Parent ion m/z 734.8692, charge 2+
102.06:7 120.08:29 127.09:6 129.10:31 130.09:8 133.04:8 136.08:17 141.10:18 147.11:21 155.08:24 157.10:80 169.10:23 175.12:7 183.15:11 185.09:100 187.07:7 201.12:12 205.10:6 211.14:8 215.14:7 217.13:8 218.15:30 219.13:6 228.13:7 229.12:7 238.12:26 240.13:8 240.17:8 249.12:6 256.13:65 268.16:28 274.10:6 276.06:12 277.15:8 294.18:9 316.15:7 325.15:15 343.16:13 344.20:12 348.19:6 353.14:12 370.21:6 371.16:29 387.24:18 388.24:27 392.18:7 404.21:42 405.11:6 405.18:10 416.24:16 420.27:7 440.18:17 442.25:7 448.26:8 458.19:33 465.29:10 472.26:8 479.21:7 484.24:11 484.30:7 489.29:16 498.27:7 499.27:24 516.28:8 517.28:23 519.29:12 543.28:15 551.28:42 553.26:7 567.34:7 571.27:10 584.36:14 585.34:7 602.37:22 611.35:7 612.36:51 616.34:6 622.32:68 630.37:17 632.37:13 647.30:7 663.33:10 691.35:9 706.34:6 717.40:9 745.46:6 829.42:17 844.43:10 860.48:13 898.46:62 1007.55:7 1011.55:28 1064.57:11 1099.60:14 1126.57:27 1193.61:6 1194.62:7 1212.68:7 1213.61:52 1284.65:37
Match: SPASDLYIAFGEAK
How sure: 0.99
Chemical formula: C67H101N15O22; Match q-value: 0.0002; Residues whose order the peaks leave open: Y7-I8, G11-E12
Peak annotations: 147.11 is y1, 218.15 is y2, 404.21 is y4, 551.28 is y5, 622.32 is y6, 898.46 is y8, 1011.55 is y9, 1126.57 is y10, 1213.61 is y11, 1284.65 is y12, 691.35 is y13^2, 185.09 is b2, 256.13 is b3, 343.16 is b4, 458.19 is b5, 571.27 is b6, 129.10 is y1-H2O, 130.09 is y1-NH3, 201.12 is y2-NH3, 717.40 is y7-H2O, 238.12 is b3-H2O, 325.15 is b4-H2O, 440.18 is b5-H2O, 553.26 is b6-H2O, 157.10 is a2, 228.13 is a3, 543.28 is a6, 141.10 is internal PA-CO, 169.10 is internal PA, 187.07 is internal GE, 205.10 is internal FG, 229.12 is internal DL, 274.10 is internal ASD, 277.15 is internal LY, 316.15 is internal SDL, 348.19 is internal YIA, 371.16 is internal PASD, 392.18 is internal DLY, 405.18 is internal AFGE, 479.21 is internal SDLY, 484.24 is internal PASDL, 647.30 is internal PASDLY, 102.06 is immonium E, 120.08 is immonium F, 136.08 is immonium Y

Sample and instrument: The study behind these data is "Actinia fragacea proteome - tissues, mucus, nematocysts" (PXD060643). Source organism: Actinia fragacea. Sample conditions: extract: SDT buffer protein extract, trypsin digest. Enzyme used for proteolysis: trypsin. Run on Q Exactive HF.